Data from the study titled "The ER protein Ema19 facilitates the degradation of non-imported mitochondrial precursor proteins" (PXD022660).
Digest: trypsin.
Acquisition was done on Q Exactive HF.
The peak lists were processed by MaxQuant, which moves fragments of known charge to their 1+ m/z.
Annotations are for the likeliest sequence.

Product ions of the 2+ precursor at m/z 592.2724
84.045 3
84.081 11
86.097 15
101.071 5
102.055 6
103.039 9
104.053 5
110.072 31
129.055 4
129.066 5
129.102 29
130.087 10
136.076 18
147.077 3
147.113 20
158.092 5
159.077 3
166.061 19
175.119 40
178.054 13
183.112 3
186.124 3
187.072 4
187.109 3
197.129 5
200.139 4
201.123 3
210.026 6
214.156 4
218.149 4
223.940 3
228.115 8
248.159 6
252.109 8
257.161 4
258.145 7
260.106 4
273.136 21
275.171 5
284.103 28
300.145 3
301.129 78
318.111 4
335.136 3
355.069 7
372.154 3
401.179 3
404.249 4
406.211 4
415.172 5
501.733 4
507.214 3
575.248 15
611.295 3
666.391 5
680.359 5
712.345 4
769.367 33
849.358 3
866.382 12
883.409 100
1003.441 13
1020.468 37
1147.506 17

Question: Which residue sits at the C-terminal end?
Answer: R = arginine.

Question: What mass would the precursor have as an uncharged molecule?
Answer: Taking the proton mass 1.00728 off the m/z and then multiplying by 2 gives 1182.530 Da.

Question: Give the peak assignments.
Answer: 175.12 -> y1+ +R; 611.30 -> y4+ +C[Carbamidomethyl]YL; 712.35 -> y5+ +T; 769.37 -> y6+ +G; 883.41 -> y7+ +N; 1020.47 -> y8+ +H; 301.13 -> b2+ +YH; 415.17 -> b3+ +N; 158.09 -> y1-NH3+; 866.38 -> y7-NH3+; 1003.44 -> y8-NH3+; 501.73 -> y8-H2O++; 273.14 -> a2+; 159.08 -> internal GT; 252.11 -> internal HN; 86.10 -> immonium L/I; 110.07 -> immonium H; 136.08 -> immonium Y

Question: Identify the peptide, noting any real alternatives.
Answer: YHNGTC[Carbamidomethyl]YLR [0.90]

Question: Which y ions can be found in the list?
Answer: y1, y4, y5, y6, y7 and y8.

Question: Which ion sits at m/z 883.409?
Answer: m/z 883.409 represents y7+, namely the last 7 residues (NGTCYLR), charge 1+.

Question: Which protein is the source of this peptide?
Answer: Glutamine--tRNA ligase (GLN4, P13188, Saccharomyces cerevisiae), residues 281 to 289.